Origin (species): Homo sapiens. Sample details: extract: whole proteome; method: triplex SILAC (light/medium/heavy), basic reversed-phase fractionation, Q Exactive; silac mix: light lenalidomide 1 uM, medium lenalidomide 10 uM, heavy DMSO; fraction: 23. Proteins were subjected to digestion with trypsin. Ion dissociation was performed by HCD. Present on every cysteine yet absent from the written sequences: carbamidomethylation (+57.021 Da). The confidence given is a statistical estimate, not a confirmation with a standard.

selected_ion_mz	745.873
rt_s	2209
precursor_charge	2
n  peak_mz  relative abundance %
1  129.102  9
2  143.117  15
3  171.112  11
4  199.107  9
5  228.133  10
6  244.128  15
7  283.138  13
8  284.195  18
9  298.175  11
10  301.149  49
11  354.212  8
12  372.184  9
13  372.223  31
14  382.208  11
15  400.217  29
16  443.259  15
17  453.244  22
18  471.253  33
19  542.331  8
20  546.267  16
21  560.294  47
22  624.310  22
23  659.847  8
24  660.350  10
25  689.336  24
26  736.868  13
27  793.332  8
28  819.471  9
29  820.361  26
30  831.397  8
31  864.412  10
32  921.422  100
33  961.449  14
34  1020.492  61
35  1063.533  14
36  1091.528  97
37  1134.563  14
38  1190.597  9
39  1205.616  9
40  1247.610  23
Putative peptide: SGVGVAVTMEPCRK
Match confidence: high
Chemical formula: C61H107N19O20S2
Calculated mass: 1489.7381 Da
Matched intensity: 78%
From protein: Kelch-like ECH-associated protein 1 (KEAP1, Q14145)
Location: 602-615
Protein's organism: Homo sapiens
Fragment assignments: y7 = 921.422; y9 = 1091.528; y8 = 1020.492; b4 = 301.149; y4 = 560.294; b6 = 471.253; a5 = 372.223; b5 = 400.217; y5 = 689.336; y11 = 1247.610; b6-H2O = 453.244; y11²⁺ = 624.310; y9²⁺ = 546.267; a6 = 443.259; b3 = 244.128; int. VA-CO = 143.117; b4-H2O = 283.138; prec-H2O²⁺ = 736.868; b5-H2O = 382.208; int. VA = 171.112; int. GVA = 228.133; y10 = 1190.597; y1-H2O = 129.102